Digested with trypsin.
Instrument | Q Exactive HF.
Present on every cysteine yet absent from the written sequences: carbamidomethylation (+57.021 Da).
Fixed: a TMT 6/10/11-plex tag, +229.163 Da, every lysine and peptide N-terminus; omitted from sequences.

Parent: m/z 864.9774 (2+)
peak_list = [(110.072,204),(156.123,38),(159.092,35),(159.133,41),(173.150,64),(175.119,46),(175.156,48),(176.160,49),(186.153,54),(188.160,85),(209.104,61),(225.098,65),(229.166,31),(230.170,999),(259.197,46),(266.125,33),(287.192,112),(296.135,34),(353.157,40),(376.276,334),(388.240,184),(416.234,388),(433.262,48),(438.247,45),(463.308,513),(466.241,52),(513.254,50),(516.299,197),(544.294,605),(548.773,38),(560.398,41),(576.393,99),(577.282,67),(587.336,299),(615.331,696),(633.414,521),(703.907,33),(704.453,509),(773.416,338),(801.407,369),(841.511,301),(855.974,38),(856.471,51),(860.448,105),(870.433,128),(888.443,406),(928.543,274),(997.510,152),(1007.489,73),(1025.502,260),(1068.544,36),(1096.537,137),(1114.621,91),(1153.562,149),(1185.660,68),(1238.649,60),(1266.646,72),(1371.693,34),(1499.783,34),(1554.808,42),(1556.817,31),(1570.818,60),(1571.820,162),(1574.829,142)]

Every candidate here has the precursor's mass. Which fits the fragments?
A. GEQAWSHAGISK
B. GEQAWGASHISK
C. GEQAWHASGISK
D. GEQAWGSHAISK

Answer A: GEQAWSHAGISK.

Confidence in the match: 99%
Interpreted peaks: intact tag 230.170 | b4 615.331 | b3 544.294 | y4 633.414 | y2 463.308 | y5 704.453 | b6 888.443 | b2 416.234 | b5 801.407 | a5 773.416 | y1 376.276 | y6 841.511 | a4 587.336 | y7 928.543 | b7 1025.502 | imm H 110.072 | a3 516.299 | a2 388.240 | a7 997.510 | b9 1153.562 | b8 1096.537 | b6-H2O 870.433 | b1 287.192 | a6 860.448 | y3 576.393 | y8 1114.621 | b7-H2O 1007.489 | b10 1266.646 | y9 1185.660 | b9 2+ 577.282 | internal-SH 225.098 | internal-HA 209.104 | a10 1238.649 | prec-NH3 2+ 856.471 | b7 2+ 513.254 | a1 259.197 | internal-SHAG 353.157 | b8 2+ 548.773 | prec-H2O 2+ 855.974 | a8 1068.544 | imm W 159.092 | internal-SHA 296.135 | internal-HAG 266.125